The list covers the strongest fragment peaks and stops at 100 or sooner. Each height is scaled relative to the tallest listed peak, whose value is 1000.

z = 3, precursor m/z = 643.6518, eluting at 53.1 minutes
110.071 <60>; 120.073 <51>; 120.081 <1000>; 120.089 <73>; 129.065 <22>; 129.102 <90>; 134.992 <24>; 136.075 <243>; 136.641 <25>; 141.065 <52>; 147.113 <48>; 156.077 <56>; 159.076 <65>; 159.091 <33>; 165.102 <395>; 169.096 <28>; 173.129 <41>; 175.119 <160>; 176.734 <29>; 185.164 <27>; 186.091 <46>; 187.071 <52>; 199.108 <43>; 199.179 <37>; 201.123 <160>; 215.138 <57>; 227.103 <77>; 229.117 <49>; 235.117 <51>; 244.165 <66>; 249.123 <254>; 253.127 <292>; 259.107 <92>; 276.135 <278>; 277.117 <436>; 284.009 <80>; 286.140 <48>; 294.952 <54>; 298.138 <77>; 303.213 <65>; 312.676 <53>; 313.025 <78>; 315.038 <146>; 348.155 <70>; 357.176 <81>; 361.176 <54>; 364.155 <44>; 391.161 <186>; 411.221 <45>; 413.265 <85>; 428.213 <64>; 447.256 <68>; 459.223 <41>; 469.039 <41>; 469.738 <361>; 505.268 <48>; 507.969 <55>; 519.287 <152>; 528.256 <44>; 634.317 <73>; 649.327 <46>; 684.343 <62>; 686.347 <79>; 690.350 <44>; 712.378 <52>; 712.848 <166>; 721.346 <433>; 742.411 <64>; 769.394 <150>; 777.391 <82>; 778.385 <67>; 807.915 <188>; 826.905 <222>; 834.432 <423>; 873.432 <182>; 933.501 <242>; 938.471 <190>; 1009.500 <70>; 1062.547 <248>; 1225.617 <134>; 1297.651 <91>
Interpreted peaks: 175.119 y1+, 303.213 y2+, 519.287 y4+, 634.317 y5+, 721.346 y6+, 361.176 y6++, 834.432 y7+, 933.501 y8+, 1062.547 y9+, 1225.617 y10+, 684.343 y12++, 712.848 y13++, 769.394 y14++, 826.905 y15++, 276.135 b2+, 391.161 b3+, 259.107 b2-NH3+, 129.065 internal-GA, 173.129 internal-LS-CO, 201.123 internal-LS, 229.117 internal-DL, 286.140 internal-DLG, 357.176 internal-QDL, 505.268 internal-YEVL, 120.081 Imm-F, 136.075 Imm-Y
Putative peptide: FQDLGAAYEVLSDSEKR with an M+1 precursor (prob. 0.90)
Mods: none | Formula: C84H130N22O30 | Monoisotopic mass: 1926.9323 Da | Explained intensity: 49% | Organism: Homo sapiens | Observed mass: 1927.934 Da (M+1 peak) | Residues the ladder does not order: F1-Q2, S14-E15

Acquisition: Sample source (organism): Homo sapiens. The digesting enzyme was trypsin. Fragmented using HCD.